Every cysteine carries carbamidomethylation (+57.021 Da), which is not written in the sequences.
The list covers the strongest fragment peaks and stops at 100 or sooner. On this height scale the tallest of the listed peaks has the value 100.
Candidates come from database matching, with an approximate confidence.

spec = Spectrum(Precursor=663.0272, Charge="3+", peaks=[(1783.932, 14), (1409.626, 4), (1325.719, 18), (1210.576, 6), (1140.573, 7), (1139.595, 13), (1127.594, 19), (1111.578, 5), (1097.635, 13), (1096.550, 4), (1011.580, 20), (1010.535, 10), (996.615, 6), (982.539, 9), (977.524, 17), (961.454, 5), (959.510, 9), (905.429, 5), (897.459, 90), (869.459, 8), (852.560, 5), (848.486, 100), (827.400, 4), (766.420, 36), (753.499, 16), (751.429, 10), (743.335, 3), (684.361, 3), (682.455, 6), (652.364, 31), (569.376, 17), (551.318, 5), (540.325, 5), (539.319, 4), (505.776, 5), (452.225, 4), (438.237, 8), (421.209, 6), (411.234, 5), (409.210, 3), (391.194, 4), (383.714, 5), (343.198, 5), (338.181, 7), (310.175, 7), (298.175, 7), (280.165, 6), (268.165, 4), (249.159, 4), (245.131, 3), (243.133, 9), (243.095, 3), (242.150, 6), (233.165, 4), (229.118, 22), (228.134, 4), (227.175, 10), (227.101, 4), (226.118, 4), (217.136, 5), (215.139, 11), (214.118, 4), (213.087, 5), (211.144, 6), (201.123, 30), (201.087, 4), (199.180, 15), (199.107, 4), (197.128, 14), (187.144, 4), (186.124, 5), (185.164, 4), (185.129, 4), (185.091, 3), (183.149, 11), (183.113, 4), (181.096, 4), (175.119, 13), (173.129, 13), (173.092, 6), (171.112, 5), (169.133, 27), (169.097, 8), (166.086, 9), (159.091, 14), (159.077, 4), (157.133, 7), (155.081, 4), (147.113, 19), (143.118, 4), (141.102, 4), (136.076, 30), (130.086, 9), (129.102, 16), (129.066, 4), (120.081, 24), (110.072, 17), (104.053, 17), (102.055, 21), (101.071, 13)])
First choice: VNGRPLEMIEPVTLQYK
Estimated probability: 99%
Molecular formula: C89H147N23O26S
Mass error: -0.5 ppm
Backbone bonds with an ion: 11 of 16
Organism: Danio rerio
Order taken from the database: V1-N2, G3-E7
Annotation: {"101.07": "immonium Q", "102.06": "immonium E", "104.05": "immonium M", "129.10": "y1-H2O", "130.09": "y1-NH3", "136.08": "immonium Y", "147.11": "y1", "186.12": "a2", "214.12": "b2", "280.17": "internal PVT-H2O", "298.18": "internal PVT", "310.18": "y2", "343.20": "internal TLQ", "383.71": "b7(2+)", "421.21": "y3-NH3", "438.24": "y3", "505.78": "b9(2+)", "539.32": "internal PVTLQ", "551.32": "y4", "652.36": "y5", "751.43": "y6", "766.42": "b7", "848.49": "y7", "869.46": "a8", "897.46": "b8", "959.51": "y8-H2O", "977.52": "y8", "1010.54": "b9", "1139.60": "b10"}

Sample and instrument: Sample source (organism): Danio rerio. Sample conditions: material: larval heads. Enzyme used for proteolysis: trypsin. The experiment used Q Exactive as its mass spectrometer. Peaks come from MaxQuant's processed lists, in which most multiply charged fragments are given as 1+.